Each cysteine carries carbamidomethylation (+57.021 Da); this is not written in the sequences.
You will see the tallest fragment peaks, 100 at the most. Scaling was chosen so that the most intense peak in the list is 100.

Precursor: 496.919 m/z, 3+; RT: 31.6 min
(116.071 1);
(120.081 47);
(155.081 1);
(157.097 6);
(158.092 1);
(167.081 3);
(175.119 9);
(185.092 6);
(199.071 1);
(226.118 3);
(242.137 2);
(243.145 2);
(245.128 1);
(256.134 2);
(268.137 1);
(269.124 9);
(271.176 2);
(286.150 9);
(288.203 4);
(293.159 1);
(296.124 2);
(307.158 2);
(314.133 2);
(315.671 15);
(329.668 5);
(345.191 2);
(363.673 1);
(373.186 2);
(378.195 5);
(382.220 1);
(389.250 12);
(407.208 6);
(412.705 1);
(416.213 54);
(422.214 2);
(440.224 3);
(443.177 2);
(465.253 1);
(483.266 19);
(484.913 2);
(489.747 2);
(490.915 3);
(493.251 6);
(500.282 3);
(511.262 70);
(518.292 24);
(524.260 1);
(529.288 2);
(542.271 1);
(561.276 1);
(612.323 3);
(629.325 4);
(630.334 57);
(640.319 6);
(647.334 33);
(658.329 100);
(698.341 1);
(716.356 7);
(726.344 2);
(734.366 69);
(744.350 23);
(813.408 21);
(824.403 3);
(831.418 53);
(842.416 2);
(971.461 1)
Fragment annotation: imm. F 120.08, internal-PG 155.08, internal-PS-CO 157.10, y1-NH3 158.09, internal-PS-H2O 167.08, y1 175.12, internal-PS 185.09, internal-PGA 226.12, internal-FP 245.13, b5++ 256.13, b2-H2O 268.14, b2-NH3 269.12, y2-NH3 271.18, b2 286.15, y2 288.20, internal-PSE-H2O 296.12, internal-PSE 314.13, b6++ 329.67, internal-PGAF 373.19, b7++ 378.20, internal-RPGA 382.22, y3 389.25, y7-H2O++ 407.21, b8-H2O++ 412.71, y7++ 416.21, b4-H2O 422.21, b4 440.22, internal-PSEE 443.18, a5 483.27, y8++ 489.75, prec-H2O+++ 490.92, b5-H2O 493.25, y4-H2O 500.28, b5 511.26, y4 518.29, y5-H2O 629.33, a6 630.33, b6-H2O 640.32, y5 647.33, b6 658.33, y6-H2O 716.36, y6 734.37, y7-H2O 813.41, b8-H2O 824.40, y7 831.42, b8 842.42, b9 971.46
ID: ERPGAFPSEETLR, 99%
Formula: C64H101N19O22
Bond coverage: 10 of 12
Source protein: Oncostatin-M (OSM, P13725)
Location: 76-88
Organism: Homo sapiens
Order not shown by the fragments: E1-R2, P3-G4

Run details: The biological material was derived from Homo sapiens. The enzyme used for digestion was trypsin. The technique used to fragment the peptides was HCD.